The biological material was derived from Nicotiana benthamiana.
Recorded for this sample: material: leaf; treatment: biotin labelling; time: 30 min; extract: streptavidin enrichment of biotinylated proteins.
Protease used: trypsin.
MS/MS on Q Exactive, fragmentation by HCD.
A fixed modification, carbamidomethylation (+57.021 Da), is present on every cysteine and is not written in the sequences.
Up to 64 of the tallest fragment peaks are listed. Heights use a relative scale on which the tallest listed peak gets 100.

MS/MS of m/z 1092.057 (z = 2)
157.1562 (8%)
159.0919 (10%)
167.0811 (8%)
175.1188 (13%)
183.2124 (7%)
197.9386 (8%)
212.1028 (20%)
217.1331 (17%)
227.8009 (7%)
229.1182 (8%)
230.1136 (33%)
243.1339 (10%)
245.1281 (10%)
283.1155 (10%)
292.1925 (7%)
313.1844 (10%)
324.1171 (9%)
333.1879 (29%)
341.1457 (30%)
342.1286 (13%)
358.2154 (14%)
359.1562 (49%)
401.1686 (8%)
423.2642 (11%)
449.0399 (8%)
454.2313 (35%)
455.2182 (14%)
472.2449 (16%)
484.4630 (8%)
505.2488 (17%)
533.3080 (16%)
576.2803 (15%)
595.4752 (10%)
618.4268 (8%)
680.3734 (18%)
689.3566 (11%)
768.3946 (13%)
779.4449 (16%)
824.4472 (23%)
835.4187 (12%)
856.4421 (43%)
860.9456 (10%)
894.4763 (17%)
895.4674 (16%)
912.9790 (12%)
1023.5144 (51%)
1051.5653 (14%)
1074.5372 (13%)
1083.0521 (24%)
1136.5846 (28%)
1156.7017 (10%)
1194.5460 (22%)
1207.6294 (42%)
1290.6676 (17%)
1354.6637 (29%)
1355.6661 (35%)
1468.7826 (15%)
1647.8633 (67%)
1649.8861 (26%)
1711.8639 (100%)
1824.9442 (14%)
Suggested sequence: QTELPFLM(ox)AIEDVFSITGR
Reliability: 0.99
Not ruled out: none
PTMs: oxidation on M8
Monoisotopic mass: 2182.0980 Da
Share of listed intensity explained: 65%
Bond coverage: 13 of 18
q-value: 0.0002
Precursor neutral mass: 2182.099 Da
Stretches of unproven order: Q1-T2, P5-L7, S15-I16, T17-G18
Peak identities: 1711.8639 [y15] | 1023.5144 [y9] | 359.1562 [b3] | 856.4421 [y15++] | 1207.6294 [y11] | 454.2313 [b4-H2O] | 1355.6661 [y12 isotope] | 230.1136 [b2] | 341.1457 [b3-H2O] | 333.1879 [y3] | 1354.6637 [y12] | 1136.5846 [y10] | 1083.0521 [parent-H2O++] | 212.1028 [b2-H2O] | 680.3734 [y6] | 894.4763 [y8] | 505.2488 [int(PFLM(ox))] | 1290.6676 [y12-CH4SO] | 217.1331 [int(PF-CO)] | 533.3080 [y5] | 779.4449 [y7] | 472.2449 [b4] | 1824.9442 [y16] | 455.2182 [b4-NH3] | 358.2154 [int(LPF)] | 342.1286 [b3-NH3] | 175.1188 [y1] | 912.9790 [y16++] | 245.1281 [int(PF)] | 243.1339 [int(EL)]